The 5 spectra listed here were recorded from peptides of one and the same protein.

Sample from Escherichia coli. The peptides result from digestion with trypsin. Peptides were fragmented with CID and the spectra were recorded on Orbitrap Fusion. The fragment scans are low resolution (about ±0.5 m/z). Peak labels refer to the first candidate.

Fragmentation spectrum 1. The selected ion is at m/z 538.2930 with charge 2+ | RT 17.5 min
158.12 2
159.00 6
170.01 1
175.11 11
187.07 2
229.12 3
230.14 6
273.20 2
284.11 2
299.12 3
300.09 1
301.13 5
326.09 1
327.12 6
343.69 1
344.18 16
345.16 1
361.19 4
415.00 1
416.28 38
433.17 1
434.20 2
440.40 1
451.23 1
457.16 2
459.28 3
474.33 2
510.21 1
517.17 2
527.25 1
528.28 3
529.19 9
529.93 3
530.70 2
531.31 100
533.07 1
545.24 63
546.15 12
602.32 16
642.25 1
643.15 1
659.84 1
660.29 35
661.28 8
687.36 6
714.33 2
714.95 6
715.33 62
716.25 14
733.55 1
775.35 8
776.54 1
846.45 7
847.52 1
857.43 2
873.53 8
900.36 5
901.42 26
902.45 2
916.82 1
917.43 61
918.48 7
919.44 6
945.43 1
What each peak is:
m/z 175.11: y1
m/z 361.19: y2
m/z 545.24: y4
m/z 660.29: y5
m/z 775.35: y6
m/z 301.13: b1
m/z 416.28: b2
m/z 531.31: b3
m/z 602.32: b4
m/z 715.33: b5
m/z 901.42: b6
m/z 158.12: y1-NH3
m/z 344.18: y2-NH3
m/z 528.28: y4-NH3
m/z 687.36: a5
m/z 873.53: a6
m/z 529.19: precursor-H2O^2+
m/z 159.00: imm. W
m/z 546.15: y4 isotope
m/z 661.28: y5 isotope
m/z 716.25: b5 isotope
m/z 776.54: y6 isotope
m/z 902.45: b6 isotope
Hits:
#1 (tmt)-ADDALWR, 99%

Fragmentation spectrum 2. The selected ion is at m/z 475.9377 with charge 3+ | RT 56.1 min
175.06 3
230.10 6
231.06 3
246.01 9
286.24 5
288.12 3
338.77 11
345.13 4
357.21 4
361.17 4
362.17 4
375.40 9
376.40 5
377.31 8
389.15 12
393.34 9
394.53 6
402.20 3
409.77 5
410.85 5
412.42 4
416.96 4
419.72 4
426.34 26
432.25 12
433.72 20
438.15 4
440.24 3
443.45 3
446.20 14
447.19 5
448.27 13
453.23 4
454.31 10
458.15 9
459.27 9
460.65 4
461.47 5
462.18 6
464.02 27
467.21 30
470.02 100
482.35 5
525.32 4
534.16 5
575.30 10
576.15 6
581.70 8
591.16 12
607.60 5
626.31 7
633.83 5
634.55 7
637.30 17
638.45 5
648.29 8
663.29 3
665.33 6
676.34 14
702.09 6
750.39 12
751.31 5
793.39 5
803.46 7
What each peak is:
m/z 175.06: y1
m/z 246.01: y2
m/z 446.20: y4
m/z 575.30: y5
m/z 288.12: y5^2+
m/z 676.34: y6
m/z 338.77: y6^2+
m/z 393.34: b1
m/z 637.30: b3
m/z 750.39: b4
m/z 426.34: b5^2+
m/z 591.16: b8^2+
m/z 626.31: b9^2+
m/z 470.02: precursor-H2O^3+
m/z 447.19: y4 isotope
m/z 638.45: b3 isotope
m/z 751.31: b4 isotope
Hits:
#1 (tmt)-YPFLTESLAR, 99%

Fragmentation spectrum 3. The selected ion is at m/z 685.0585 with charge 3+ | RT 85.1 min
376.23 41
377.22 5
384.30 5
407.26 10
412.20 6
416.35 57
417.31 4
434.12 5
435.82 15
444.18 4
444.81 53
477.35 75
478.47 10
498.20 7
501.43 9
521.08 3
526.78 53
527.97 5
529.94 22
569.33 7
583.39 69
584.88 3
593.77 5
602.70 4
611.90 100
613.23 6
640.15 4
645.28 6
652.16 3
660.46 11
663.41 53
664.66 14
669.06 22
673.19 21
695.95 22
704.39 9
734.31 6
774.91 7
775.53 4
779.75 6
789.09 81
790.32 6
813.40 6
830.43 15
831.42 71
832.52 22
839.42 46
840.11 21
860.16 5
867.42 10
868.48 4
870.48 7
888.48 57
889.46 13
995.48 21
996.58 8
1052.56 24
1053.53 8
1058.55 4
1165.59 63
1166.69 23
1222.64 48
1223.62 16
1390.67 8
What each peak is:
m/z 376.23: y1
m/z 477.35: y2
m/z 663.41: y3
m/z 734.31: y4
m/z 831.42: y5
m/z 888.48: y6
m/z 444.81: y6^2+
m/z 501.43: y7^2+
m/z 1058.55: y8
m/z 529.94: y8^2+
m/z 593.77: y9^2+
m/z 444.18: b2
m/z 704.39: b4
m/z 867.42: b5
m/z 995.48: b6
m/z 1052.56: b7
m/z 526.78: b7^2+
m/z 1165.59: b8
m/z 583.39: b8^2+
m/z 1222.64: b9
m/z 611.90: b9^2+
m/z 660.46: b10^2+
m/z 1390.67: b11
m/z 695.95: b11^2+
m/z 789.09: b12^2+
m/z 839.42: b13^2+
m/z 645.28: y3-H2O
m/z 813.40: y5-H2O
m/z 870.48: y6-H2O
m/z 584.88: y9-H2O^2+
m/z 830.43: b13-H2O^2+
m/z 416.35: a2 or y5^2+
m/z 377.22: y1 isotope
m/z 478.47: y2 isotope
m/z 832.52: y5 isotope
m/z 868.48: b5 isotope
m/z 889.46: y6 isotope
m/z 996.58: b6 isotope
m/z 1053.53: b7 isotope
m/z 1166.69: b8 isotope
m/z 1223.62: b9 isotope
Hits:
#1 (tmt)-LTPYYQGIGPAWTK(tmt), 99%

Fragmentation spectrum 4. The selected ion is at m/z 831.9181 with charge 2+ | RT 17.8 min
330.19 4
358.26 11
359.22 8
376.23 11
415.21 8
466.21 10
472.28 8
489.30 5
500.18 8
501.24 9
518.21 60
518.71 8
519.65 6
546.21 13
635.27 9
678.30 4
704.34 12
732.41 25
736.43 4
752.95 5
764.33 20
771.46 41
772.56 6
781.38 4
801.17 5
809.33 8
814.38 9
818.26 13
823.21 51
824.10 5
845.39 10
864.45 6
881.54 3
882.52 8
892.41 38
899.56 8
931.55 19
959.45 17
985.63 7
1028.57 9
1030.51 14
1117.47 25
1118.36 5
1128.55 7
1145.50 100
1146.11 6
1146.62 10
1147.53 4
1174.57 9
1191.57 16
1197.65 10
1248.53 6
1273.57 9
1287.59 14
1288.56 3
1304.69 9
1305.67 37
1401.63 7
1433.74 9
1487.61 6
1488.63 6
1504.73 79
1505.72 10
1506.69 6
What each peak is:
m/z 818.26: y7
m/z 931.55: y8
m/z 466.21: y8^2+
m/z 1117.47: y9
m/z 1248.53: y10
m/z 1305.67: y11
m/z 358.26: b1
m/z 415.21: b2
m/z 546.21: b3
m/z 732.41: b4
m/z 845.39: b5
m/z 959.45: b6
m/z 1030.51: b7
m/z 1145.50: b8
m/z 1273.57: b9
m/z 1401.63: b10
m/z 1488.63: b11
m/z 500.18: y4-H2O
m/z 501.24: y4-NH3
m/z 1287.59: y11-H2O
m/z 1128.55: b8-NH3
m/z 330.19: a1
m/z 518.21: y4 or a3
m/z 704.34: y6 or a4
m/z 823.21: precursor-H2O^2+
m/z 1118.36: y9 isotope
Hits:
#1 (tmt)-QGMWLNADQQSR, 99%

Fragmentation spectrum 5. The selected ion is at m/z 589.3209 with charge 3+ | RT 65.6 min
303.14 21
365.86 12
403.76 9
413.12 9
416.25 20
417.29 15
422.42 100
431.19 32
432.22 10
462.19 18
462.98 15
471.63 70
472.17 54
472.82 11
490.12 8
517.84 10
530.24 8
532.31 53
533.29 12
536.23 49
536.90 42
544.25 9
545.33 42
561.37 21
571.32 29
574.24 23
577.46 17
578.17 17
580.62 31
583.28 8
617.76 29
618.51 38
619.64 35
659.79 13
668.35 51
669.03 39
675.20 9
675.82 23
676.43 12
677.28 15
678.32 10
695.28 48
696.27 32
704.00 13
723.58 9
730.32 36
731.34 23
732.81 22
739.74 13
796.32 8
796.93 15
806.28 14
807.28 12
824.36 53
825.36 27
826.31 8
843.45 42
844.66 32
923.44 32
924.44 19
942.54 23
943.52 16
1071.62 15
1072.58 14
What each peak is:
m/z 303.14: y2
m/z 431.19: y3
m/z 532.31: y4
m/z 695.28: y5
m/z 824.36: y6
m/z 923.44: y7
m/z 462.19: y7^2+
m/z 675.82: y10^2+
m/z 416.25: b2
m/z 544.25: b3
m/z 730.32: b4
m/z 843.45: b5
m/z 942.54: b6
m/z 471.63: b6^2+
m/z 1071.62: b7
m/z 536.23: b7^2+
m/z 617.76: b8^2+
m/z 668.35: b9^2+
m/z 732.81: b10^2+
m/z 796.32: b11^2+
m/z 677.28: y5-H2O
m/z 723.58: b10-H2O^2+
m/z 413.12: y6^2+ or y3-H2O
m/z 583.28: precursor-H2O^3+
m/z 432.22: y3 isotope
m/z 533.29: y4 isotope
m/z 825.36: y6 isotope
m/z 924.44: y7 isotope
m/z 943.52: b6 isotope
Hits:
#1 (tmt)-VSQWLVEYTQQR, 99%

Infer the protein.
Aerobic glycerol-3-phosphate dehydrogenase (glpD, P13035).

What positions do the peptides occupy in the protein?
LTPYYQGIGPAWTK (369-382), YPFLTESLAR (406-415), ADDALWR (463-469), QGMWLNADQQSR (473-484), VSQWLVEYTQQR (485-496).

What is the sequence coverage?
11% coverage, from 55 of 501 residues.